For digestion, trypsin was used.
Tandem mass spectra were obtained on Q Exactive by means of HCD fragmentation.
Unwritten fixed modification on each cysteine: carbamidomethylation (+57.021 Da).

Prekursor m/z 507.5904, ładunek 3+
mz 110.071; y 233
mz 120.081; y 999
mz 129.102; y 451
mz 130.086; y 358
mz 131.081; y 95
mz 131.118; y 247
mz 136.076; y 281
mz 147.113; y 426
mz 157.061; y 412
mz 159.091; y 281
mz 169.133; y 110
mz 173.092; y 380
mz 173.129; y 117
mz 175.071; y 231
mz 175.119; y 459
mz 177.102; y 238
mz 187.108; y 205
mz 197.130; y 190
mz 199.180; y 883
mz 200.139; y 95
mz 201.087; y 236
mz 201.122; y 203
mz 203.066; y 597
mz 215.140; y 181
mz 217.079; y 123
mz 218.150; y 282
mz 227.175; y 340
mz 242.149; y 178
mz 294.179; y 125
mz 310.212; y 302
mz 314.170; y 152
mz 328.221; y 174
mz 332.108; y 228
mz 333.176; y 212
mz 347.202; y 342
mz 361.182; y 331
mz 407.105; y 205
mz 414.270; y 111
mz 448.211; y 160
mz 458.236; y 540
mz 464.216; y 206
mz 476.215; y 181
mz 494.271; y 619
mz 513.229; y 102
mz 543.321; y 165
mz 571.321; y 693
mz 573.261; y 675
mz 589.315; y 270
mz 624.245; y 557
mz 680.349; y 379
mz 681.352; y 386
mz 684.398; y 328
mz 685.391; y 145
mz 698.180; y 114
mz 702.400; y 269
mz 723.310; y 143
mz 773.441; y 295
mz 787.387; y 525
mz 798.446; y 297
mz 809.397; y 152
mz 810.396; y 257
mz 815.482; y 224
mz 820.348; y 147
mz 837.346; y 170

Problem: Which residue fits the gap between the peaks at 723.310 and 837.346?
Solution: The residue matching the gap of 114.036 is asparagine (N), residue mass 114.043.

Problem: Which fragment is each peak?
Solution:
- y1, 147.11
- y2, 218.15
- y3, 333.18
- y4, 464.22
- y5, 624.25
- y6, 723.31
- y7, 837.35
- b4, 458.24
- b5, 571.32
- b6, 684.40
- b7, 798.45
- y1-H2O, 129.10
- y1-NH3, 130.09
- y2-H2O, 200.14
- y2-NH3, 201.12
- a5, 543.32
- internal CMD, 407.11

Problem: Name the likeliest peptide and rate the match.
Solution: ARTELLNVCMDAK
Est. probability: 0.99
Apparently also in the isolation window: SDEWFATR [z=2] - y1 175.12, b2 203.07, b3 332.11, y3 347.20, y4 494.27, y5 680.35, y6 809.40